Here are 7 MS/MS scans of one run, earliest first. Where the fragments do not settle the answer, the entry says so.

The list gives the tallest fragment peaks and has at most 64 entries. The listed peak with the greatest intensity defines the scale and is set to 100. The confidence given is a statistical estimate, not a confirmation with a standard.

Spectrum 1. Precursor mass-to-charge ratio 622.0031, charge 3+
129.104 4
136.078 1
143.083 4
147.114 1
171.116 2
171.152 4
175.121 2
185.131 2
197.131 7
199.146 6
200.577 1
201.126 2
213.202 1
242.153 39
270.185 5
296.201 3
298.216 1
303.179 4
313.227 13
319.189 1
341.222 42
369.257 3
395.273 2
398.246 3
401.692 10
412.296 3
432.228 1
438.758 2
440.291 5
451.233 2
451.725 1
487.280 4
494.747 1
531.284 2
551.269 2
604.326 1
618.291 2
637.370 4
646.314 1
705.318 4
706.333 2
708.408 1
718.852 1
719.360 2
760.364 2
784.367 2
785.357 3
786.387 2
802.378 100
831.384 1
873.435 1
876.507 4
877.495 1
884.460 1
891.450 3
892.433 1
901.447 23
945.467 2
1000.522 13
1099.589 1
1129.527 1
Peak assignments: y1 +K at 147.114 | y4 +PGP at 398.246 | y7 +PAA at 637.370 | y7 2+ at 319.189 | y8 +A at 708.408 | y10 +PA at 876.507 | y10 2+ at 438.758 | y11 2+ +P at 487.280 | b5 at 551.269 | b9 at 891.450 | b10 2+ +P at 494.747 | y1-H2O at 129.104 | b8-H2O at 786.387 | b9-H2O at 873.435
Plausible peptides: {"STHPQPGVSPPAAPAAPGPK": "80%", "something else": "20%"}

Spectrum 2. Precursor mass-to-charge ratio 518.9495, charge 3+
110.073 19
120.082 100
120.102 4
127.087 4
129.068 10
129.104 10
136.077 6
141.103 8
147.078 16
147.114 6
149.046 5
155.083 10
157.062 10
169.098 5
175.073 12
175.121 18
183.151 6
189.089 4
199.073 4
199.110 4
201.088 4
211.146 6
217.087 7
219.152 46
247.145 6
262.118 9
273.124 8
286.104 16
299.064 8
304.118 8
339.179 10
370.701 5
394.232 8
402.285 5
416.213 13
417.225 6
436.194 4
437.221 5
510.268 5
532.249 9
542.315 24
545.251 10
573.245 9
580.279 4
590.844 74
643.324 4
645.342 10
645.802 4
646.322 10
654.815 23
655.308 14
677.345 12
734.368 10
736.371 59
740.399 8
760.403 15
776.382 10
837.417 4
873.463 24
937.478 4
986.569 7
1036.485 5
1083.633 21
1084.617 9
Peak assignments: y1 +R at 175.121 | y3 +VK at 402.285 | y6 +NED at 760.403 | y8 +LI at 986.569 | y9 +P at 1083.633 | y9 2+ at 542.315 | y10 2+ +P at 590.844 | b2 +SS at 175.073 | b3 +E at 304.118 | b2-H2O at 157.062 | b3-H2O at 286.104 | a2 at 147.078
Plausible peptides: {"SSEAPPLINEDVKR": "99%"}
Calculated mass: 1553.8049 Da
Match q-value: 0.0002
From protein: Dolichyl-diphosphooligosaccharide--protein glycosyltransferase subunit 1 (RPN1, P04843)
Protein positions: 25-38

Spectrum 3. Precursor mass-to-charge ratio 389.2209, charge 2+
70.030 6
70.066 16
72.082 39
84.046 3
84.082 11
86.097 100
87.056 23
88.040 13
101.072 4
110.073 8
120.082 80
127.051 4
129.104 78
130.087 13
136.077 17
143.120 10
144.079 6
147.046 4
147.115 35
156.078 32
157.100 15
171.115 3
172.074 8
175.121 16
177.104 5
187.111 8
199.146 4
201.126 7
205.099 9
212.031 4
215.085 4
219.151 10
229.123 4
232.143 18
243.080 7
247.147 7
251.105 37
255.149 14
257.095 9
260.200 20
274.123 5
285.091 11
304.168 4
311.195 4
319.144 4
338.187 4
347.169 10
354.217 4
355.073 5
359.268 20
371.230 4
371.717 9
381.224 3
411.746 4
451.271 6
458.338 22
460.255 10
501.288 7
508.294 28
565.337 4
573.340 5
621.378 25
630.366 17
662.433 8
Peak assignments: y1 +R at 175.121 | y2 +G at 232.143 | y3 +D at 347.169 | y4 +I at 460.255 | y5 +L at 573.340 | y6 +G at 630.366 | b2 +FG at 205.099 | a2 at 177.104 | immonium L/I at 86.097 | immonium D at 88.040 | immonium F at 120.082
Plausible peptides: {"FGLIDGR": "95%"}
Calculated mass: 776.4181 Da
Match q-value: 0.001
From protein: Signal peptidase complex subunit 2 (SPCS2, Q15005)
Protein positions: 78-84

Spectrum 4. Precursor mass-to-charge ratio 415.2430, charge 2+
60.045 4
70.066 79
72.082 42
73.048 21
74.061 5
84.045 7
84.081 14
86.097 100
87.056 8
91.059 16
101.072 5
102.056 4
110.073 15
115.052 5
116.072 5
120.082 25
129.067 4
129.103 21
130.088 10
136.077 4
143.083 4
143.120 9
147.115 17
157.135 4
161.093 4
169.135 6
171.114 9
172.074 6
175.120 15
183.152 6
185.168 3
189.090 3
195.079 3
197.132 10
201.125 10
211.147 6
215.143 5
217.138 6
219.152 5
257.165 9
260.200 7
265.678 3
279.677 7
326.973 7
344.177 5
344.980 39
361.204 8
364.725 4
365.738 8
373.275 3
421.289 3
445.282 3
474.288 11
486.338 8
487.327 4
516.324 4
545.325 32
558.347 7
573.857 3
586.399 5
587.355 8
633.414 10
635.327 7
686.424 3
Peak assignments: y1 +R at 175.120 | y2 +W at 361.204 | y3 +L at 474.288 | y4 +A at 545.325 | b2 +GG at 115.052 | b3 +G at 172.074 | y2-NH3 at 344.177 | a2 at 87.056 | immonium L/I at 86.097
Plausible peptides: {"GGGLALWR": "85%", "something else": "15%"}
Calculated mass: 828.4606 Da
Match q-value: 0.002
From protein: Interferon regulatory factor 3 (IRF3, Q14653)
Protein positions: 269-276

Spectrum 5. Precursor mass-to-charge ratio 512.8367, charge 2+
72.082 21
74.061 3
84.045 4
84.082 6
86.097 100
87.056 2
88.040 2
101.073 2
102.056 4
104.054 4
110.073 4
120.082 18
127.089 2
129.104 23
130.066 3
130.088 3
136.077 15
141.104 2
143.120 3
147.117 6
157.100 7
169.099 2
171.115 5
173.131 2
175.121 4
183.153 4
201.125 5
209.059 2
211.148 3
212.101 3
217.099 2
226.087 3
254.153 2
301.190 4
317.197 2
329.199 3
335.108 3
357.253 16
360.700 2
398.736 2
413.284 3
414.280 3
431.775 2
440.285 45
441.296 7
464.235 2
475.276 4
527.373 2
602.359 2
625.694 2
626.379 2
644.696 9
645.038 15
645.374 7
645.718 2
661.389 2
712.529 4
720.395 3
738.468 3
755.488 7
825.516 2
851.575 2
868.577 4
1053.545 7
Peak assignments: nothing assigned
Plausible peptides: no confident match

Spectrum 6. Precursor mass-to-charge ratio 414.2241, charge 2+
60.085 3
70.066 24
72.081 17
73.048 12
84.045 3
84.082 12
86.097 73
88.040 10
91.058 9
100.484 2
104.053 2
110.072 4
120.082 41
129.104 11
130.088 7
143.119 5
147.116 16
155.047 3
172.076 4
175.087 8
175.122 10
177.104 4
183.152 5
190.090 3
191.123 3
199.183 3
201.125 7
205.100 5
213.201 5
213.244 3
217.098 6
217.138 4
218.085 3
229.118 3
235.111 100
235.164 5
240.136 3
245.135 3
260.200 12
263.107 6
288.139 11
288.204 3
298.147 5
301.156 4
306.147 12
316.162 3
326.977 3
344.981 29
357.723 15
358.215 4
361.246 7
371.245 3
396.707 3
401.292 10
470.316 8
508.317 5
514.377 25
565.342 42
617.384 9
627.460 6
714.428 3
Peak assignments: y1 +K at 147.116 | y2 +I at 260.200 | y3 +T at 361.246 | y4 +F at 508.317 | y5 +G at 565.342 | b2 +DF at 263.107 | y1-H2O at 129.104 | y1-NH3 at 130.088 | a1 at 88.040 | a2 at 235.111 | FG-CO internal at 177.104 | FG internal at 205.100 | GFT-H2O internal at 288.139 | GFT internal at 306.147 | immonium K-NH3 at 84.082 | immonium L/I at 86.097 | immonium F at 120.082
Plausible peptides: {"DFGFTIK": "98%"}
Calculated mass: 826.4225 Da
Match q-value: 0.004
From protein: LIM domain only protein 7 (LMO7, Q8WWI1)
Protein positions: 1054-1060

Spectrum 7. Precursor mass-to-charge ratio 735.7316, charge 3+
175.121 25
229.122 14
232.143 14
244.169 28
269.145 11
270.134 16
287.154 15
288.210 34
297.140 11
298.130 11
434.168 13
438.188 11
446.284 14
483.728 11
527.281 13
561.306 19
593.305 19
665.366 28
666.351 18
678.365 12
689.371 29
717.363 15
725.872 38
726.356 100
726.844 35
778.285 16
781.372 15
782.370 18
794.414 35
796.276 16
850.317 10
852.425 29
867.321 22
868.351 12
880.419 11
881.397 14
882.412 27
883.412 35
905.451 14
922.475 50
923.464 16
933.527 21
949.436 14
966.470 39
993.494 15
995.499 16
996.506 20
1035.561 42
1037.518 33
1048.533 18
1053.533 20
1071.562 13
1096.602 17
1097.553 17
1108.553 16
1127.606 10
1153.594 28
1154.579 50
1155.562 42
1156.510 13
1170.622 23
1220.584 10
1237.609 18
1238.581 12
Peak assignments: y1 +R at 175.121 | y2 +L at 288.210 | y5 +YVD at 665.366 | y6 +E at 794.414 | y7 +Q at 922.475 | y8 +I at 1035.561 | b10 at 1071.562 | b11 +V at 1170.622 | y7-NH3 at 905.451 | b10-H2O at 1053.533 | b10-H2O 2+ at 527.281 | b11-NH3 at 1153.594
Plausible peptides: {"K[Carbamyl]PKVQSGSESVIQEYVDLR": "30%", "KPK[Carbamyl]VQSGSESVIQEYVDLR": "10%", "something else": "60%"}
The doubt is over which residue is modified.

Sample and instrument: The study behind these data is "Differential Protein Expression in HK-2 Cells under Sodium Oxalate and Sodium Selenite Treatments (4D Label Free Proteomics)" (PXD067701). Sample source (organism): Homo sapiens. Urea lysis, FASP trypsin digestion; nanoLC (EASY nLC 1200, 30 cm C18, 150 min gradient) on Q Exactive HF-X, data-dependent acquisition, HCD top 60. Experimental condition: strain: HK-2; material: cells. Enzyme used for proteolysis: trypsin. Peptides were fragmented with HCD.